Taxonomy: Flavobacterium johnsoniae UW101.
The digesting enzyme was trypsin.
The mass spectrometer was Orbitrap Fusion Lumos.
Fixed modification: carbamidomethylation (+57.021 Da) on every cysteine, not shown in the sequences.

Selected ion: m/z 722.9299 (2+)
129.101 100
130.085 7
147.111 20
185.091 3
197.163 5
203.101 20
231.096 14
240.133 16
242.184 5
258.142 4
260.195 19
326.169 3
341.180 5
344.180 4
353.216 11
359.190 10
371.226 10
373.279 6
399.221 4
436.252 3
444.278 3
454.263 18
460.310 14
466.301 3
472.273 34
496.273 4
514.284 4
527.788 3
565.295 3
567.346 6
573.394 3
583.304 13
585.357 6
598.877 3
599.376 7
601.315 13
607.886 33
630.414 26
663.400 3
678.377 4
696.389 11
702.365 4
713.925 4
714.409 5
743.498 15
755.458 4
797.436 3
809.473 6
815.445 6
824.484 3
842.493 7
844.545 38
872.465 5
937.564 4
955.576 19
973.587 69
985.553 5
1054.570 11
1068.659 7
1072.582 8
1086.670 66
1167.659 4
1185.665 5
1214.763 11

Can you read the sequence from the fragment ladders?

The neutral mass of the precursor (m/z 722.9299, 2+) is 1443.845 Da.

From a start of water plus a proton (19.018), the y ions read from the C-terminal end:
y1 147.111: +128.093 = K
y2 260.195: +113.084 = L/I
y3 373.279: +113.084 = L/I
y4 460.310: +87.031 = S
y5 573.394: +113.084 = L/I
y6 630.414: +57.020 = G
y7 743.498: +113.084 = L/I
y8 844.545: +101.047 = T
y9 973.587: +129.042 = E
y10 1086.670: +113.083 = L/I
y11 1214.763: +128.093 = K
Subtract the last y ion from the whole peptide (MH+): 230.09 = possibly E + T, or M + V

From the N-terminus, the b series, with one proton (1.007) as its origin:
b2 231.096: +230.089 = possibly E + T
b3 359.190: +128.094 = K
b4 472.273: +113.083 = L/I
b5 601.315: +129.042 = E
b6 702.365: +101.050 = T
b7 815.445: +113.080 = L/I
b8 872.465: +57.020 = G
b9 985.553: +113.088 = L/I
b10 1072.582: +87.029 = S
b11 1185.665: +113.083 = L/I
What is left from the last b ion to MH+ less water: 241.18 = possibly K + L/I

Result: <gap 230.089>KLETLGLSLLK, incomplete where a mass is shown. L is written for L/I.

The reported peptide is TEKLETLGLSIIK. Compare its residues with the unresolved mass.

The gap of 230.089 is TE, calculated 230.090.
Calculated mass 1443.855 Da; observed 1443.845 Da.

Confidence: almost certain
Assignments: 129.101 is y1-H2O | 130.085 is y1-NH3 | 147.111 is y1 | 203.101 is a2 | 231.096 is b2 | 240.133 is EK-H2O internal | 242.184 is y2-H2O | 258.142 is EK internal | 260.195 is y2 | 326.169 is LET-H2O internal | 341.180 is b3-H2O | 344.180 is LET internal | 353.216 is EKL-H2O internal | 359.190 is b3 | 371.226 is EKL internal | 373.279 is y3 | 399.221 is b7-H2O++ | 444.278 is a4 | 454.263 is b4-H2O | 460.310 is y4 | 472.273 is b4 | 527.788 is b10-H2O++ | 573.394 is y5 | 583.304 is b5-H2O | 598.877 is y11-H2O++ | 599.376 is y11-NH3++ | 601.315 is b5 | 607.886 is y11++ | 630.414 is y6 | 663.400 is y12-H2O++ | 702.365 is b6 | 713.925 is p-H2O++ | 743.498 is y7 | 797.436 is b7-H2O | 815.445 is b7 | 844.545 is y8 | 872.465 is b8 | 955.576 is y9-H2O | 973.587 is y9 | 985.553 is b9 | 1054.570 is b10-H2O | 1068.659 is y10-H2O | 1072.582 is b10 | 1086.670 is y10 | 1167.659 is b11-H2O | 1185.665 is b11 | 1214.763 is y11